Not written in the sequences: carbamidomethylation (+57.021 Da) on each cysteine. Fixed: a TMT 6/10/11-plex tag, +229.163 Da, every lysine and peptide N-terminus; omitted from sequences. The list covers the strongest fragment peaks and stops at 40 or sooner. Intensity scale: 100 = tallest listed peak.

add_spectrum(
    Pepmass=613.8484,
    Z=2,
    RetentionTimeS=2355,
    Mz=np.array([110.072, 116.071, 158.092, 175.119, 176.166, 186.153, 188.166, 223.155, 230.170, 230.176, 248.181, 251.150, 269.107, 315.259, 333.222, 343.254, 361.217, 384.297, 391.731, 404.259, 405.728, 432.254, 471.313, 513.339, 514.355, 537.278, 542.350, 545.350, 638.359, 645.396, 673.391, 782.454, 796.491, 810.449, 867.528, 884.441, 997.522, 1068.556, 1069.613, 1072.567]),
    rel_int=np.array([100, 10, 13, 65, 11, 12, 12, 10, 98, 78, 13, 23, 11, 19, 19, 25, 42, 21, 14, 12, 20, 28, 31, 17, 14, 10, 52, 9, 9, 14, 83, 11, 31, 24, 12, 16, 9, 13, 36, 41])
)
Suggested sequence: LQAMHLER
Certainty: confident, 99%
Mods: only the fixed ones
Molecular formula: C50[13C]4H92N15[15N]O14S
Precursor mass error: +1.5 ppm
Intensity explained: 59%
Cleavages seen: 6 of 7
Protein match: RNA cytosine C(5)-methyltransferase NSUN2 (NSUN2, Q08J23)
Protein positions: 401-408
Precursor neutral mass: 1225.682 Da
Order not shown by the fragments: L6-E7
Identified fragments:
110.072 H immonium
230.170 cleaved tag
673.391 b(4)
175.119 y(1)
542.350 b(3)
471.313 b(2)
343.254 b(1)
810.449 b(5)
251.150 int. HL
405.728 b(5)²⁺
315.259 a(1)
884.441 y(7)
645.396 a(4)
514.355 a(3)
158.092 y(1)-NH3
782.454 a(5)
269.107 int. MH
537.278 y(4)-NH3
223.155 int. HL-CO

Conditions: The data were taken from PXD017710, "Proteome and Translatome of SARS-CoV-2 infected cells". Sample organism: Homo sapiens. Experimental condition: run type: fraction series; material: cells; fraction: 5. For digestion, trypsin was used. MS2 spectra: HCD, acquired on Q Exactive HF.